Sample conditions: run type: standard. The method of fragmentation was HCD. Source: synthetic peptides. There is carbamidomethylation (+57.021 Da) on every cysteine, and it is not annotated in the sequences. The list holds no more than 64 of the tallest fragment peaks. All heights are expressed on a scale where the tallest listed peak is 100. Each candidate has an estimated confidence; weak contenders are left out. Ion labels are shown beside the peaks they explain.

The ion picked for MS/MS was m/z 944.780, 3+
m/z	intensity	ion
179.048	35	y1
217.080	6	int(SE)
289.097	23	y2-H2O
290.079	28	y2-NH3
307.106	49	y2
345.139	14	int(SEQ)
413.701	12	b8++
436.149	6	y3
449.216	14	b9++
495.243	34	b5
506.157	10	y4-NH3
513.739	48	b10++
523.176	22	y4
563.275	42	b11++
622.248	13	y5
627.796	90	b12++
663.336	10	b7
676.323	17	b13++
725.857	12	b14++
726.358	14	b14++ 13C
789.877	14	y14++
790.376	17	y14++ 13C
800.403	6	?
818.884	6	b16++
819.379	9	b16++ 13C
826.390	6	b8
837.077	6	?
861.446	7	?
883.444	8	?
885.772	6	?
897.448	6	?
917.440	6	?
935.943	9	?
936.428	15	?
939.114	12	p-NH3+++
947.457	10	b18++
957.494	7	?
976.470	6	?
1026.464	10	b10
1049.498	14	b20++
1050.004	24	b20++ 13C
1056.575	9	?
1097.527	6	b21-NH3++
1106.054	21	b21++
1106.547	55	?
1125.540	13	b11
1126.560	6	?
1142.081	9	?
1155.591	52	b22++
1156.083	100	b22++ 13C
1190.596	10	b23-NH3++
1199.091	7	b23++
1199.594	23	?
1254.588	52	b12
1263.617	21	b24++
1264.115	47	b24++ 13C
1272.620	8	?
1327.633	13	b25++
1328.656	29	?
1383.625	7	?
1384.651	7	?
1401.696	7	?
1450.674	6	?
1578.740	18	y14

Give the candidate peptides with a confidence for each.
RGSGHPAYAEVEPVGEKEGFIVSEQC - very high, 99%

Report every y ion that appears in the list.
y1, y2, y3, y4, y5 and y14.